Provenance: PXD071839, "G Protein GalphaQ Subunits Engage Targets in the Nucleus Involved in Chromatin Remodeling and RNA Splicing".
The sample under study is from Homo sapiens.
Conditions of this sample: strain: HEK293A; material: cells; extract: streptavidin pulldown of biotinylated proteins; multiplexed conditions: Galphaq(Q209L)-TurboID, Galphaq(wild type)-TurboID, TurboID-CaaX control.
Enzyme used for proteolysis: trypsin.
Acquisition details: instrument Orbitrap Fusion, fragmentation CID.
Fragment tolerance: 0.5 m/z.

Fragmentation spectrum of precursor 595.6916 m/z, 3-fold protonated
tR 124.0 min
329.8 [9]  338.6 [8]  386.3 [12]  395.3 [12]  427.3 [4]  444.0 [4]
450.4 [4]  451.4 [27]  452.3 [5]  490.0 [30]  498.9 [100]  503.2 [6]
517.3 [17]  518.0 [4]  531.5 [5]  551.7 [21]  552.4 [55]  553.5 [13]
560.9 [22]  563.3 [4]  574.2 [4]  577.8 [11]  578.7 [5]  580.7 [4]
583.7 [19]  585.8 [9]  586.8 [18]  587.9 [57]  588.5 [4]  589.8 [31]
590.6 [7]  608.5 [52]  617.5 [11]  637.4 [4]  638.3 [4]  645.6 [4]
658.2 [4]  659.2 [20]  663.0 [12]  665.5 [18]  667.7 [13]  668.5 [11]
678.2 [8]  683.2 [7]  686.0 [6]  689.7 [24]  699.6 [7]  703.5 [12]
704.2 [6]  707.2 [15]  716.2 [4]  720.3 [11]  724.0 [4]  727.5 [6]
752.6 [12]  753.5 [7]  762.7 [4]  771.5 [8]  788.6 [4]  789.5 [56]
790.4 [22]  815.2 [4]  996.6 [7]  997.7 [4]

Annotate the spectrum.
y1 = 451.4, y2 = 552.4, y3 = 665.5, y4 = 752.6, y5++ = 450.4, y6 = 996.6, y6++ = 498.9, b4 = 789.5, b4++ = 395.3, b5++ = 444.0, b6++ = 517.3, b7++ = 560.9, b8++ = 617.5, y6-H2O++ = 490.0, b8-H2O++ = 608.5, b9-H2O++ or y9-NH3++ = 659.2, y9++ or b9++ = 667.7, parent-H2O+++ = 589.8, y2 M+1 = 553.5, y4 M+1 = 753.5, b4 M+1 = 790.4, y6 M+1 = 997.7

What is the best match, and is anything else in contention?
[TMTpro]-FHSLPFSLTK[TMTpro]
Confidence: very strong

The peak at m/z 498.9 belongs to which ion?
m/z 498.9, ion y6++, the last 6 residues (PFSLTK), charge 2+.

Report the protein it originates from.
Ubiquitin carboxyl-terminal hydrolase CYLD (CYLD, Q9NQC7), residues 416 to 425.

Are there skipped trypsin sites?
No, none.